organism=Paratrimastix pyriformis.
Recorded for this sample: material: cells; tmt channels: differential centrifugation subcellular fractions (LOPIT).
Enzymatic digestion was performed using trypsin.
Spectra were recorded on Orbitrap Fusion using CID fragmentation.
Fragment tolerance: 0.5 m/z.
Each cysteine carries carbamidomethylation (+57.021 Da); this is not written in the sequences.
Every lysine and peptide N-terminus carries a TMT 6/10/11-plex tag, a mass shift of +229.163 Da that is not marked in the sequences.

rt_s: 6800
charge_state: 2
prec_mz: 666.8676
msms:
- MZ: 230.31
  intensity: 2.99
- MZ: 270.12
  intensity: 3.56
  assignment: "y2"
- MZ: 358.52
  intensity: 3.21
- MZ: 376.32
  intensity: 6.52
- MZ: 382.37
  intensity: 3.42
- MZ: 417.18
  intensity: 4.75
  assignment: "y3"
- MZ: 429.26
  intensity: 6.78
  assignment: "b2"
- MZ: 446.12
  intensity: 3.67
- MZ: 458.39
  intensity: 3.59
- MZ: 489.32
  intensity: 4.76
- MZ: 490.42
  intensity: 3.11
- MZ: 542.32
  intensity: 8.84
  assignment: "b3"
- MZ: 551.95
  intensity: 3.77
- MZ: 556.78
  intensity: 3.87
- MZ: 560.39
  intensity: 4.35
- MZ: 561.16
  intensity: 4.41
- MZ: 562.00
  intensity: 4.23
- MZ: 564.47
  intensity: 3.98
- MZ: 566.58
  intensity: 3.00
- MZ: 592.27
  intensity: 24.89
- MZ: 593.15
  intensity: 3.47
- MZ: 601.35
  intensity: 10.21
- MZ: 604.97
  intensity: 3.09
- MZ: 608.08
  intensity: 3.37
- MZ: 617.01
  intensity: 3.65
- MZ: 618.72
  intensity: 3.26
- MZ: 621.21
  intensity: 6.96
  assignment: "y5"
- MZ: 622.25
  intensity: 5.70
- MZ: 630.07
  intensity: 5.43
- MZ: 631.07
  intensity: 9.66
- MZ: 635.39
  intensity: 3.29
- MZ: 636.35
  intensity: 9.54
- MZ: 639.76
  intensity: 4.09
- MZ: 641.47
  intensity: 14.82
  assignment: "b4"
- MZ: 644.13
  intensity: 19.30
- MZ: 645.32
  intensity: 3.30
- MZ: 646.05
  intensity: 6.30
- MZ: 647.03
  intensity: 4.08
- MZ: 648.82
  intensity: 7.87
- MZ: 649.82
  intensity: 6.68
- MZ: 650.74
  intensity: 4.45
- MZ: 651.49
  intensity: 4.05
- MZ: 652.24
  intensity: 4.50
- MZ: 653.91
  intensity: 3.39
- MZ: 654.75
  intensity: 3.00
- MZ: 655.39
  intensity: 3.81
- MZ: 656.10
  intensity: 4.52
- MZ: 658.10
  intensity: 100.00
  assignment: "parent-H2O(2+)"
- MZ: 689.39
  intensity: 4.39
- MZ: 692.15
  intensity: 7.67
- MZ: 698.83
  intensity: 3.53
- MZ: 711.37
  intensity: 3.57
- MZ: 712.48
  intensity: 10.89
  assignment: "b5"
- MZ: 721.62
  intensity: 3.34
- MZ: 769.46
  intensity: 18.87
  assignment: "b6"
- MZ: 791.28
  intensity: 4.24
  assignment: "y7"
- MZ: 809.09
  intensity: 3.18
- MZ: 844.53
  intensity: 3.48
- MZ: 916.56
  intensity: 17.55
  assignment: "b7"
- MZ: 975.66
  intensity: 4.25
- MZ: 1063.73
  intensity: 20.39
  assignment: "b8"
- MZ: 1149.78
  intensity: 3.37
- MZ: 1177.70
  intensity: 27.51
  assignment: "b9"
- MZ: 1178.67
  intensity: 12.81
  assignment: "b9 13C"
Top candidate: QAIVAGFFNH
Certainty: 99%
Modified residues: only the fixed ones
Error: +1.3 ppm
Bond coverage: 8 of 9
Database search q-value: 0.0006
Protein: RNA helicase (PAPYR_216, A0ABQ8UV61)
Protein positions: 1042-1051